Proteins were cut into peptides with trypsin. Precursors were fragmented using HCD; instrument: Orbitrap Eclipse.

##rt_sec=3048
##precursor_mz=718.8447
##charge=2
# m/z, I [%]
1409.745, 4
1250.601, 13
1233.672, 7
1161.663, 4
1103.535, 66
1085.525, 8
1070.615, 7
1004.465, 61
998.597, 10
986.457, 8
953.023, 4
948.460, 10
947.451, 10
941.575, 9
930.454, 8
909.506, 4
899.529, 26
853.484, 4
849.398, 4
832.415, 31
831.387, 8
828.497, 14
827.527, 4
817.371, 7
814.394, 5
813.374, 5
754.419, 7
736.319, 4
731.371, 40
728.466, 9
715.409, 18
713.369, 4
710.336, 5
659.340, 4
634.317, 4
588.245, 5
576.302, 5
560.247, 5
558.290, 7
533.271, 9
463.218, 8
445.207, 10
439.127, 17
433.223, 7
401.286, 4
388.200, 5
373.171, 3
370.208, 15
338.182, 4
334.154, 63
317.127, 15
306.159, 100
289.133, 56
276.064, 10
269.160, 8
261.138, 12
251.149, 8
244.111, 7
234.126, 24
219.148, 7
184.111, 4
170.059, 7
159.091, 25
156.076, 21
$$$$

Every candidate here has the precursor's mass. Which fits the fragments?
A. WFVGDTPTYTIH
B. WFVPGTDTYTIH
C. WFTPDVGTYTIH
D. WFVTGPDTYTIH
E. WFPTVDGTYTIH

WFVGDTPTYTIH, labeled A. b and y ion matches: 13 for A, 10 for B, 8 for C, 10 for D and 8 for E.

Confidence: 99%
Marked peaks: {"156.076": "y1", "269.160": "y2", "370.208": "y3", "533.271": "y4", "634.317": "y5", "731.371": "y6", "832.415": "y7", "947.451": "y8", "1004.465": "y9", "1103.535": "y10", "1250.601": "y11", "334.154": "b2", "433.223": "b3", "251.149": "y2-H2O", "986.457": "y9-H2O", "1085.525": "y10-H2O", "306.159": "a2", "710.336": "p-NH3^2", "373.171": "int. VGDT", "463.218": "int. TPTY", "576.302": "int. PTYTI", "159.091": "Imm-W", "948.460": "y8 iso1"}